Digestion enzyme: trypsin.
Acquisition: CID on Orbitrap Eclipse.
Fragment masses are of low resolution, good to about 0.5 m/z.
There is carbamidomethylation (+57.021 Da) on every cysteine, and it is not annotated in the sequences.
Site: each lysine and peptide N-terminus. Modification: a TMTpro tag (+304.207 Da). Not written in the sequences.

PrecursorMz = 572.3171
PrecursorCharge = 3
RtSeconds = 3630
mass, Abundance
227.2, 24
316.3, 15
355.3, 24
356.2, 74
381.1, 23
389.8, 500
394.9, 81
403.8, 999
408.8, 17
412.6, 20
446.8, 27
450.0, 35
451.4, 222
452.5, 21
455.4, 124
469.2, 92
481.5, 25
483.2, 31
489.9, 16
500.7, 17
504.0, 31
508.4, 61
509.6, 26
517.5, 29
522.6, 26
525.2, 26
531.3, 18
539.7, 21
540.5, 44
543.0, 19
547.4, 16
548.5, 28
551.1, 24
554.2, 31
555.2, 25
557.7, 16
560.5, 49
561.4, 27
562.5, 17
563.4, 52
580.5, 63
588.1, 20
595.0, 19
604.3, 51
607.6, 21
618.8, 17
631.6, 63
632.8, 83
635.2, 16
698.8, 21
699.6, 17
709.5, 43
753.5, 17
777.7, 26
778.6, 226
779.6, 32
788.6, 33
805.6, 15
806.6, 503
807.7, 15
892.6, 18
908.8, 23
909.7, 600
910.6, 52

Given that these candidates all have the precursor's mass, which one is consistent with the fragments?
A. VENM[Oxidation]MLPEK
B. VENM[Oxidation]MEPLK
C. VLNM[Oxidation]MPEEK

C: VLNM[Oxidation]MPEEK. Counting the matched b and y ions gives 3 for A, 2 for B and 12 for C.

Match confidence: secure, 99%
Fragment ions: b(4)^2+ at 389.8, y(4)-H2O^2+ at 394.9, y(4)^2+ at 403.8, y(1) at 451.4, y(1) isotope at 452.5, b(5)^2+ at 455.4, y(5)^2+ at 469.2, b(6)^2+ at 504.0, b(2) at 517.5, y(2) at 580.5, b(3) at 631.6, b(8)^2+ at 632.8, y(3) at 709.5, b(4) at 778.6, b(4) isotope at 779.6, y(4) at 806.6, y(4) isotope at 807.7, b(5) at 909.7, b(5) isotope at 910.6